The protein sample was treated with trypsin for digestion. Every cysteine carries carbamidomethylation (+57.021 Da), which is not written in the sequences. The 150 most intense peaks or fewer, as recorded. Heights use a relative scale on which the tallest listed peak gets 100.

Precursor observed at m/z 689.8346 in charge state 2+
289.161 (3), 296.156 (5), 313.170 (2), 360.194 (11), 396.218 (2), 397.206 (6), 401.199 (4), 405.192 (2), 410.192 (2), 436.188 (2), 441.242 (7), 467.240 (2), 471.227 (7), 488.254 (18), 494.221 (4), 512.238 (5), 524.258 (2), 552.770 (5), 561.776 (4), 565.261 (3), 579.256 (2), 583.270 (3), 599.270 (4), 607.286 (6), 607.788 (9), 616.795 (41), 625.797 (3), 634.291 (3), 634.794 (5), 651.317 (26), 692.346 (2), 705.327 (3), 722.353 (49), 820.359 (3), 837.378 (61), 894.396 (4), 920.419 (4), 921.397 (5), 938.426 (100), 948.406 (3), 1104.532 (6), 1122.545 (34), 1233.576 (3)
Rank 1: GAQK(prop)TDAYQANR (confidence 90%)
Modified residues: propionylation on K4
Molecular formula: C57H91N19O21
Calculated monoisotopic mass: 1377.6637 Da
Bond coverage: 8 of 11
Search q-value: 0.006
Neutral mass: 1377.655 Da
Fragment assignments:
ion	m/z
y8	938.426
y7	837.378
y6	722.353
y10-H2O++	616.795
y9	1122.545
y5	651.317
y4	488.254
y3	360.194
y4-NH3	471.227
b4	441.242
y9-H2O	1104.532
y8-NH3	921.397
y9-H2O++	552.770
K(prop)TD internal	401.199
y9++	561.776
y8-H2O	920.419
y6-NH3	705.327
y7-NH3	820.359
y5-NH3	634.291
y2	289.161
y10-NH3	1233.576
y7-H2O++	410.192